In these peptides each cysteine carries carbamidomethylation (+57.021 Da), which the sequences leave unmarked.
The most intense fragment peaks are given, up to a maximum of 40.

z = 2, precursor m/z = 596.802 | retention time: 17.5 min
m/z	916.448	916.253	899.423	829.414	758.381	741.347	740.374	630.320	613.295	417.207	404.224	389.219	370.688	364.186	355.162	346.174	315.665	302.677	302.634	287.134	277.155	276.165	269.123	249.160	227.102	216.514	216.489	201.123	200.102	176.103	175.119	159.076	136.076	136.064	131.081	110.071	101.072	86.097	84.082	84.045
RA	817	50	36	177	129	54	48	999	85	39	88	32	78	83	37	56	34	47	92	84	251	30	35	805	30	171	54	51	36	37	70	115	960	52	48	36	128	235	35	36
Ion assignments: 84.05 is E-H2O immonium; 86.10 is L/I immonium; 101.07 is Q immonium; 131.08 is int(SA-CO); 136.08 is Y immonium; 159.08 is int(SA); 175.12 is y1; 200.10 is int(AQ); 201.12 is int(LS); 227.10 is int(PE); 249.16 is a2; 269.12 is int(SAQ-H2O); 276.17 is y2; 277.16 is b2; 287.13 is int(SAQ); 315.67 is y5^2+; 346.17 is b3-H2O; 355.16 is int(QPE); 364.19 is b3; 370.69 is y6-H2O^2+; 404.22 is y3; 417.21 is b4-H2O; 613.30 is y5-NH3; 630.32 is y5; 740.37 is y6-H2O; 741.35 is y6-NH3; 758.38 is y6; 829.41 is y7; 899.42 is b8-H2O; 916.45 is y8
Putative IDs:
  YLSAQPEQTR - high, 99%
Calculated monoisotopic mass: 1191.5884 Da; Bonds covered: 7 of 9; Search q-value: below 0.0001; Organism: Echinococcus multilocularis; Order not shown by the fragments: Y1-L2, P6-E7

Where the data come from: This one is from Echinococcus multilocularis. Sample conditions: material: metacestode vesicle tissue; method: nanoLC C18, Q Exactive, data-dependent label-free. The proteins underwent trypsin digestion. The peptide ions were fragmented by HCD.